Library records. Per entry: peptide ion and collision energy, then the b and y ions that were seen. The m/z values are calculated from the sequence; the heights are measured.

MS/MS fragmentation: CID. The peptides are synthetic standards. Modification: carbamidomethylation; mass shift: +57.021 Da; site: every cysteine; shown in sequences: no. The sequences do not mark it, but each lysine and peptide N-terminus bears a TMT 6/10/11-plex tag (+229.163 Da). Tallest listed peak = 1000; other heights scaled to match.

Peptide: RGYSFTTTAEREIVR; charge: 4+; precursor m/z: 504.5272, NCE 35
Mz 175.119 Int 185 (y1); Mz 193.639 Int 54 (b1++); Mz 222.150 Int 33 (b2++); Mz 274.187 Int 43 (y2); Mz 325.186 Int 43 (y8+++)
Mz 336.711 Int 424 (y5++); Mz 347.198 Int 120 (b4++); Mz 386.271 Int 54 (b1); Mz 387.271 Int 174 (y3); Mz 392.551 Int 22 (y10+++)
Mz 401.233 Int 33 (y6++); Mz 420.732 Int 120 (b5++); Mz 436.751 Int 65 (y7++); Mz 441.574 Int 11 (y11+++); Mz 443.293 Int 22 (b2)
Mz 471.256 Int 283 (b6++); Mz 487.275 Int 207 (y8++); Mz 516.314 Int 217 (y4); Mz 521.780 Int 130 (b7++); Mz 524.939 Int 11 (y13+++)
Mz 537.799 Int 435 (y9++); Mz 543.612 Int 554 (b12+++); Mz 543.946 Int 152 (y14+++); Mz 572.303 Int 446 (b8++); Mz 581.307 Int 696 (b13+++)
Mz 588.323 Int 641 (y10++); Mz 606.356 Int 43 (b3); Mz 607.822 Int 370 (b9++); Mz 614.330 Int 1000 (b14+++); Mz 661.857 Int 370 (y11++)
Mz 672.415 Int 337 (y5); Mz 693.388 Int 22 (b4); Mz 705.373 Int 152 (y12++); Mz 750.394 Int 11 (b11++); Mz 786.904 Int 54 (y13++)
Mz 801.458 Int 22 (y6); Mz 814.915 Int 65 (b12++); Mz 815.415 Int 120 (y14++); Mz 871.457 Int 217 (b13++); Mz 872.495 Int 22 (y7)
Mz 941.504 Int 22 (b6); Mz 1042.552 Int 11 (b7)

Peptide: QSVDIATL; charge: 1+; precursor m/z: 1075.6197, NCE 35
Mz 358.229 Int 50 (b1); Mz 417.271 Int 10 (y4); Mz 445.261 Int 60 (b2); Mz 544.329 Int 100 (b3); Mz 659.356 Int 1000 (b4)
Mz 772.440 Int 600 (b5); Mz 843.477 Int 660 (b6); Mz 944.525 Int 360 (b7)

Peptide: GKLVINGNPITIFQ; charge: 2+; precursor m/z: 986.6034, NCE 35
Mz 294.145 Int 33 (y2); Mz 407.229 Int 33 (y3); Mz 570.879 Int 33 (b7++); Mz 627.900 Int 567 (b8++); Mz 644.450 Int 33 (b2)
Mz 676.427 Int 200 (b9++); Mz 718.413 Int 100 (y6); Mz 732.969 Int 650 (b10++); Mz 757.534 Int 67 (b3); Mz 783.493 Int 800 (b11++)
Mz 832.456 Int 33 (y7); Mz 840.035 Int 283 (b12++); Mz 856.602 Int 167 (b4); Mz 913.569 Int 1000 (b13++); Mz 969.686 Int 183 (b5)
Mz 1083.729 Int 67 (b6); Mz 1140.750 Int 33 (b7); Mz 1254.793 Int 400 (b8); Mz 1464.930 Int 117 (b10); Mz 1565.978 Int 33 (b11)
Mz 1679.062 Int 17 (b12)

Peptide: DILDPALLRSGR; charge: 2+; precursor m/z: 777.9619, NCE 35
Mz 345.197 Int 40 (b1); Mz 435.269 Int 110 (y8++); Mz 458.281 Int 20 (b2); Mz 571.365 Int 30 (b3); Mz 588.358 Int 10 (y5)
Mz 605.867 Int 130 (y11++); Mz 686.392 Int 1000 (b4); Mz 690.906 Int 10 (b11++); Mz 701.442 Int 10 (y6); Mz 869.532 Int 760 (y8)
Mz 967.566 Int 10 (b7); Mz 984.559 Int 10 (y9); Mz 1210.727 Int 30 (y11); Mz 1380.805 Int 10 (b11)

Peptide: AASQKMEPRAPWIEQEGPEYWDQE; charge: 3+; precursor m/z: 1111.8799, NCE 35
Mz 472.800 Int 44 (b5++); Mz 538.320 Int 44 (b6++); Mz 577.225 Int 22 (y4); Mz 602.842 Int 378 (b7++); Mz 729.419 Int 156 (b9++)
Mz 740.289 Int 44 (y5); Mz 764.937 Int 67 (b10++); Mz 813.464 Int 22 (b11++); Mz 906.503 Int 289 (b12++); Mz 944.593 Int 22 (b5)
Mz 963.045 Int 356 (b13++); Mz 966.384 Int 89 (y7); Mz 1016.955 Int 22 (y16++); Mz 1023.405 Int 178 (y8); Mz 1027.567 Int 645 (b14++)
Mz 1065.482 Int 67 (y17++); Mz 1075.633 Int 89 (b6); Mz 1091.596 Int 311 (b15++); Mz 1152.448 Int 44 (y9); Mz 1156.117 Int 1000 (b16++)
Mz 1184.628 Int 400 (b17++); Mz 1204.676 Int 222 (b7); Mz 1280.507 Int 44 (y10); Mz 1297.676 Int 600 (b19++); Mz 1374.152 Int 44 (y20++)
Mz 1379.207 Int 467 (b20++); Mz 1457.830 Int 22 (b9); Mz 1472.247 Int 200 (b21++); Mz 1481.698 Int 44 (y22++); Mz 1517.216 Int 44 (y23++)
Mz 1529.760 Int 244 (b22++)

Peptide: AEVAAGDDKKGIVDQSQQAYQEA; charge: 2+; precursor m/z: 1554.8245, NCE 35
Mz 529.318 Int 150 (b3); Mz 600.355 Int 200 (b4); Mz 671.393 Int 170 (b5); Mz 709.315 Int 20 (y6); Mz 728.414 Int 60 (b6)
Mz 837.374 Int 40 (y7); Mz 843.441 Int 590 (b7); Mz 865.506 Int 60 (b11++); Mz 922.048 Int 90 (b12++); Mz 958.468 Int 940 (b8)
Mz 971.582 Int 140 (b13++); Mz 1029.096 Int 1000 (b14++); Mz 1052.464 Int 120 (y9); Mz 1076.094 Int 170 (y15++); Mz 1093.125 Int 190 (b15++)
Mz 1133.608 Int 160 (y16++); Mz 1136.641 Int 50 (b16++); Mz 1167.491 Int 30 (y10); Mz 1200.671 Int 190 (b17++); Mz 1219.632 Int 40 (y18++)
Mz 1255.150 Int 120 (y19++); Mz 1264.700 Int 680 (b18++); Mz 1266.560 Int 30 (y11); Mz 1290.669 Int 140 (y20++); Mz 1300.218 Int 580 (b19++)
Mz 1315.726 Int 100 (b9); Mz 1340.203 Int 50 (y21++); Mz 1381.750 Int 570 (b20++); Mz 1404.724 Int 60 (y22++); Mz 1436.665 Int 60 (y13)
Mz 1445.779 Int 550 (b21++); Mz 1510.301 Int 720 (b22++); Mz 1672.984 Int 270 (b10); Mz 1730.005 Int 110 (b11); Mz 1793.923 Int 70 (y14)
Mz 1843.089 Int 210 (b12); Mz 1942.158 Int 230 (b13)

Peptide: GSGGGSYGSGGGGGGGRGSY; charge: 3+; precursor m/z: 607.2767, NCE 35
Mz 182.081 Int 75 (y1); Mz 326.135 Int 75 (y3); Mz 355.664 Int 75 (y8++); Mz 374.224 Int 50 (b2); Mz 384.175 Int 25 (y9++)
Mz 412.686 Int 50 (y10++); Mz 441.197 Int 150 (y11++); Mz 482.236 Int 100 (y4); Mz 484.713 Int 225 (y12++); Mz 488.267 Int 75 (b4)
Mz 513.223 Int 375 (y13++); Mz 539.257 Int 175 (y5); Mz 545.288 Int 200 (b5); Mz 596.279 Int 1000 (y6); Mz 632.320 Int 675 (b6)
Mz 638.271 Int 50 (y15++); Mz 653.300 Int 300 (y7); Mz 710.322 Int 200 (y8); Mz 747.848 Int 850 (b17++); Mz 767.343 Int 200 (y9)
Mz 776.359 Int 200 (b18++); Mz 795.383 Int 525 (b7); Mz 819.875 Int 400 (b19++); Mz 824.365 Int 350 (y10); Mz 852.405 Int 300 (b8)
Mz 881.386 Int 150 (y11); Mz 939.437 Int 200 (b9); Mz 968.418 Int 125 (y12); Mz 996.458 Int 50 (b10); Mz 1025.439 Int 75 (y13)
Mz 1053.480 Int 125 (b11); Mz 1110.501 Int 50 (b12)

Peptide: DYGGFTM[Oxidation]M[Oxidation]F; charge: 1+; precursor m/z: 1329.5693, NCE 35
Mz 460.157 Int 10 (y3); Mz 508.260 Int 240 (b2); Mz 561.205 Int 50 (y4); Mz 565.282 Int 200 (b3); Mz 622.303 Int 220 (b4)
Mz 708.273 Int 20 (y5); Mz 765.295 Int 40 (y6); Mz 769.372 Int 760 (b5); Mz 822.316 Int 120 (y7); Mz 870.419 Int 760 (b6)
Mz 985.379 Int 770 (y8); Mz 1017.455 Int 750 (b7); Mz 1164.490 Int 1000 (b8)

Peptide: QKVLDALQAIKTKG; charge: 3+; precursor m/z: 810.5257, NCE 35
Mz 358.229 Int 65 (b1); Mz 407.781 Int 48 (b3++); Mz 433.297 Int 97 (y2); Mz 446.305 Int 48 (y4++); Mz 464.323 Int 65 (b4++)
Mz 502.847 Int 97 (y5++); Mz 521.837 Int 548 (b5++); Mz 534.345 Int 226 (y3); Mz 538.366 Int 161 (y6++); Mz 557.355 Int 226 (b6++)
Mz 602.395 Int 177 (y7++); Mz 613.897 Int 210 (b7++); Mz 658.937 Int 194 (y8++); Mz 677.927 Int 613 (b8++); Mz 694.456 Int 1000 (y9++)
Mz 713.445 Int 436 (b9++); Mz 715.487 Int 436 (b2); Mz 751.969 Int 177 (y10++); Mz 769.987 Int 306 (b10++); Mz 814.555 Int 65 (b3)
Mz 858.045 Int 65 (y12++); Mz 891.603 Int 387 (y4); Mz 927.639 Int 48 (b4); Mz 948.616 Int 403 (b11++); Mz 999.140 Int 129 (b12++)
Mz 1004.687 Int 210 (y5); Mz 1036.674 Int 161 (y13++); Mz 1042.666 Int 597 (b5); Mz 1075.724 Int 226 (y6); Mz 1113.703 Int 97 (b6)
Mz 1177.769 Int 32 (b13++); Mz 1203.782 Int 113 (y7); Mz 1226.787 Int 65 (b7); Mz 1316.867 Int 32 (y8); Mz 1354.846 Int 65 (b8)
Mz 1387.904 Int 145 (y9); Mz 1425.883 Int 32 (b9); Mz 1538.967 Int 32 (b10)

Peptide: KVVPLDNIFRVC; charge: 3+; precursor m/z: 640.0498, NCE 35
Mz 294.218 Int 250 (b1++); Mz 343.752 Int 750 (b2++); Mz 393.286 Int 1000 (b3++); Mz 498.355 Int 100 (b5++); Mz 555.868 Int 650 (b6++)
Mz 567.292 Int 100 (y9++); Mz 581.286 Int 250 (y4); Mz 587.428 Int 50 (b1); Mz 612.889 Int 300 (b7++); Mz 669.431 Int 150 (b8++)
Mz 686.497 Int 100 (b2); Mz 694.370 Int 50 (y5); Mz 742.966 Int 100 (b9++); Mz 785.565 Int 200 (b3); Mz 808.413 Int 450 (y6)
Mz 870.550 Int 50 (b11++); Mz 882.618 Int 350 (b4); Mz 923.440 Int 150 (y7); Mz 1133.577 Int 750 (y9); Mz 1232.646 Int 50 (y10)

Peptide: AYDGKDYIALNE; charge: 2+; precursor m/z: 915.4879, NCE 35
Mz 301.207 Int 50 (b1); Mz 464.271 Int 80 (b2); Mz 554.806 Int 720 (b6++); Mz 579.298 Int 1000 (b3); Mz 636.319 Int 320 (b4)
Mz 683.856 Int 30 (y10++); Mz 692.879 Int 490 (b8++); Mz 722.372 Int 50 (y6); Mz 728.398 Int 730 (b9++); Mz 784.940 Int 610 (b10++)
Mz 837.399 Int 20 (y7); Mz 841.961 Int 720 (b11++); Mz 993.577 Int 20 (b5); Mz 1108.604 Int 230 (b6); Mz 1194.657 Int 10 (y8)
Mz 1251.678 Int 770 (y9); Mz 1271.667 Int 40 (b7); Mz 1366.705 Int 60 (y10); Mz 1384.751 Int 60 (b8); Mz 1455.788 Int 40 (b9)
Mz 1529.769 Int 40 (y11); Mz 1568.872 Int 10 (b10)

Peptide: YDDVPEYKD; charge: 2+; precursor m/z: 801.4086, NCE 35
Mz 393.234 Int 50 (b1); Mz 491.303 Int 70 (y2); Mz 508.260 Int 210 (b2); Mz 605.295 Int 10 (y8++); Mz 623.287 Int 1000 (b3)
Mz 654.366 Int 160 (y3); Mz 722.356 Int 320 (b4); Mz 734.890 Int 390 (b8++); Mz 783.409 Int 130 (y4); Mz 819.409 Int 20 (b5)
Mz 880.461 Int 480 (y5); Mz 948.451 Int 100 (b6); Mz 979.530 Int 590 (y6); Mz 1094.557 Int 160 (y7); Mz 1111.515 Int 30 (b7)
Mz 1209.584 Int 50 (y8)

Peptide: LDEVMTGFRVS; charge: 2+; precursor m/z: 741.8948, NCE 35
Mz 343.254 Int 70 (b1); Mz 361.219 Int 30 (y3); Mz 458.281 Int 410 (b2); Mz 508.288 Int 10 (y4); Mz 565.309 Int 40 (y5)
Mz 587.324 Int 200 (b3); Mz 639.839 Int 1000 (b9++); Mz 666.357 Int 80 (y6); Mz 686.392 Int 170 (b4); Mz 689.374 Int 260 (b10++)
Mz 797.397 Int 90 (y7); Mz 817.433 Int 170 (b5); Mz 896.466 Int 160 (y8); Mz 918.480 Int 90 (b6); Mz 975.502 Int 90 (b7)
Mz 1025.508 Int 320 (y9); Mz 1122.570 Int 80 (b8); Mz 1140.535 Int 150 (y10)